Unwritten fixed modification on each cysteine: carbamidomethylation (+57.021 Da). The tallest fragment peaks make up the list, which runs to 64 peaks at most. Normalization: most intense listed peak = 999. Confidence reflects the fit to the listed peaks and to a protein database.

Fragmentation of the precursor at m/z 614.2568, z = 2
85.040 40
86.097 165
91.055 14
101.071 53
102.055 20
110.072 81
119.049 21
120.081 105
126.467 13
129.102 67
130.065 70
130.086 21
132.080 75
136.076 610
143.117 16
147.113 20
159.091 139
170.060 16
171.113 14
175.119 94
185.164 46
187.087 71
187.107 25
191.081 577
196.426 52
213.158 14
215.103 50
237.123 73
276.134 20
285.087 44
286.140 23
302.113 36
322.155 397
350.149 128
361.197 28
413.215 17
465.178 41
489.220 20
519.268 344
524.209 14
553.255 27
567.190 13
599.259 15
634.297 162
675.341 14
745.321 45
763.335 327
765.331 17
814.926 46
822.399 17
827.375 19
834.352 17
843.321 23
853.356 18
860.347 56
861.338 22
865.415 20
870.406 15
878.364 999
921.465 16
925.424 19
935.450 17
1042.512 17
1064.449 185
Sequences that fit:
- YWDEDGTWR - very strong
Modifications: none; Chemical formula: C56H70N14O18; Precursor error: -0.2 ppm; Taxon: Sordaria macrospora; Specificity: one end was not made by the enzyme; Order taken from the database: G6-T7
Annotated peaks:
102.055 immonium E
136.076 immonium Y
159.091 immonium W
175.119 y1
302.113 int WD
322.155 a2
350.149 b2
361.197 y2
465.178 b3
519.268 y4
524.209 y8-NH3(2+)
634.297 y5
745.321 y6-H2O
763.335 y6
860.347 y7-H2O
861.338 y7-NH3
878.364 y7
1064.449 y8

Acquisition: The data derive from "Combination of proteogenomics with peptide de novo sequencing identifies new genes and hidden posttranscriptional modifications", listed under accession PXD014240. The sample was taken from Sordaria macrospora. Enzyme: trypsin.